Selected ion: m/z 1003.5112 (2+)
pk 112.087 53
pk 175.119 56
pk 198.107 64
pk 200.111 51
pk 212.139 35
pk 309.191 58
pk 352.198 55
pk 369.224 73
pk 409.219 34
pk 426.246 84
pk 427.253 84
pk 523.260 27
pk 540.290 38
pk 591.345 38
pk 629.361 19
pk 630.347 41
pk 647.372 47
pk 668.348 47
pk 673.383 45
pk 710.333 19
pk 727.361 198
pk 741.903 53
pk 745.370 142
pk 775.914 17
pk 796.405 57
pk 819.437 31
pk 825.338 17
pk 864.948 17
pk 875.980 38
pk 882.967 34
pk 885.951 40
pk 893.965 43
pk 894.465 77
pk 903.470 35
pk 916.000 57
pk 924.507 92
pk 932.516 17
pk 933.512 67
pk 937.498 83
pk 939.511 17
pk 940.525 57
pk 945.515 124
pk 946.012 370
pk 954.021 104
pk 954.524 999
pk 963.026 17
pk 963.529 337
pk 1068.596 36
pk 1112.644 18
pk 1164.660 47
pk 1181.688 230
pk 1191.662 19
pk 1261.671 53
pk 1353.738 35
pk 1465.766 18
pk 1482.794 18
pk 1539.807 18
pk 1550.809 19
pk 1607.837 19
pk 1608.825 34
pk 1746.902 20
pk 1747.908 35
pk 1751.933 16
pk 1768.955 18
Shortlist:
1. (itraq4)-RGS(ph)QGDIK(itraq4)QQNGPPR [99%]
Theoretical neutral mass: 2005.0098 Da
Precursor mass error: -1.0 ppm
Intensity explained: 49%
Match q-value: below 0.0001
Species: Mus musculus
Observed mass: 2005.008 Da
Residues whose order the peaks leave open: R1-Q4, G5-D6
Peak identities: 112.087 -> R-17 immonium, 175.119 -> y1, 352.198 -> y3-17, 369.224 -> y3, 409.219 -> y4-17, 426.246 -> y4, 427.253 -> b3-98, 523.260 -> y5-17, 540.290 -> y5, 591.345 -> y9^2, 668.348 -> y6, 727.361 -> b6-98, 741.903 -> b11-98^2, 775.914 -> y13-98^2, 796.405 -> y7, 825.338 -> b6, 954.524 -> parent-98^2, 1068.596 -> y8, 1112.644 -> b8-98, 1164.660 -> y9-17, 1181.688 -> y9, 1353.738 -> y11, 1482.794 -> b11-98, 1550.809 -> y13-98, 1607.837 -> y14-98

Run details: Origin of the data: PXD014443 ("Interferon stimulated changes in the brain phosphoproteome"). The sample was taken from Mus musculus. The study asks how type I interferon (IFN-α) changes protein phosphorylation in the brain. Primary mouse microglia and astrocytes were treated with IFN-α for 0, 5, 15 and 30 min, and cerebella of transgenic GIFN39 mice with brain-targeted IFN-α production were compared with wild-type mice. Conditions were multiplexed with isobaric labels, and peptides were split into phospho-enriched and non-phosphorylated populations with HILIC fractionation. The peptides result from digestion with trypsin. Instrument = Q Exactive.